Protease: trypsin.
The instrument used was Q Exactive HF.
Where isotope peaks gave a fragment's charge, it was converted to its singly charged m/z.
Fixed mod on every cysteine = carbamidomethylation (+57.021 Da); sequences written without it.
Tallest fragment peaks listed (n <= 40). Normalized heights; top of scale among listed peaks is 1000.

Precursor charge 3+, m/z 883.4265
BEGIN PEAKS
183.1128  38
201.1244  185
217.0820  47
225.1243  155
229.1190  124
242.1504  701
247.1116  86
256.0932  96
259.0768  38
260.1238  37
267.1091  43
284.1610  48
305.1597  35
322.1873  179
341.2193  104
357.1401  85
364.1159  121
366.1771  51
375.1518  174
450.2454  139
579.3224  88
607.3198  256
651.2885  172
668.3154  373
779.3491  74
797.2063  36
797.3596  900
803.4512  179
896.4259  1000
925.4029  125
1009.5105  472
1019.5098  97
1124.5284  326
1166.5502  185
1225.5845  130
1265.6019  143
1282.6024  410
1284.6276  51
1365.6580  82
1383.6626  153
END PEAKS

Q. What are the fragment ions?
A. 183.1128 int. VT-H2O, 201.1244 int. VT, 217.0820 int. SE, 225.1243 b2-NH3, 229.1190 int. VE, 242.1504 b2, 247.1116 int. M[Oxidation]V, 260.1238 int. TGT, 267.1091 int. EH, 284.1610 int. PVS, 305.1597 y2-NH3, 322.1873 y2, 341.2193 b3, 364.1159 int. SEM[Oxidation], 366.1771 int. VEH, 375.1518 int. TGTD, 450.2454 y3, 579.3224 a5, 607.3198 b5, 651.2885 y4-NH3, 668.3154 y4, 779.3491 y5-H2O, 797.3596 y5, 803.4512 b7, 896.4259 y6, 1009.5105 y7, 1019.5098 b9, 1124.5284 y8, 1166.5502 b10, 1225.5845 y9, 1265.6019 b11, 1282.6024 y10, 1365.6580 y11-H2O, 1383.6626 y11

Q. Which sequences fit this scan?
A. LQVEHPVSEM[Oxidation]VTGTDLVEW[Dioxidation]QFR
Match confidence: high

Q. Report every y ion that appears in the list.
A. y2, y3, y4, y5, y6, y7, y8, y9, y10 and y11.